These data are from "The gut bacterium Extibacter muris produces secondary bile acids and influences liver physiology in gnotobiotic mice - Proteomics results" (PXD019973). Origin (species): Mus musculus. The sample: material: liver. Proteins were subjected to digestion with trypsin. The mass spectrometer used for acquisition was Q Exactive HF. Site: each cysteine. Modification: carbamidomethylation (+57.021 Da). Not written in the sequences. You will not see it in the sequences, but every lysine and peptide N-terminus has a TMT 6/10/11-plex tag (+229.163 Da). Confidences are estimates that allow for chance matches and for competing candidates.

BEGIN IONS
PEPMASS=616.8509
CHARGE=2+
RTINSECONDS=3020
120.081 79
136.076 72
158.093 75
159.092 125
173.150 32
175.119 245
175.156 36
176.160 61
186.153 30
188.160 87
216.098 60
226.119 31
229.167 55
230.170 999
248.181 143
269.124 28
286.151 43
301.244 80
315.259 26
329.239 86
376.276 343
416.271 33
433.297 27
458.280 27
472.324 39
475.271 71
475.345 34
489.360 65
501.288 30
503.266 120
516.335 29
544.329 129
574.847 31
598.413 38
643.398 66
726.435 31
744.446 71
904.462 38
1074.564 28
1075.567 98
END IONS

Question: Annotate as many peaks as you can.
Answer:
y1	175.119
y7	904.462
b1	329.239
b2	416.271
b3	544.329
b4	643.398
b5	744.446
y1-NH3	158.093
y2-NH3	286.151
b5-H2O	726.435
a1	301.244
a3	516.335
immonium W	159.092
whole tag	230.170

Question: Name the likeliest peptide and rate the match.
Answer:
#1 VSQVTWQR (firm)

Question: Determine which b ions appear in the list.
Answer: b1, b2, b3, b4 and b5.

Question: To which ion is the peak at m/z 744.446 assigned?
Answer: The signal at m/z 744.446 is annotated b5: the first 5 residues (VSQVT), charge 1+.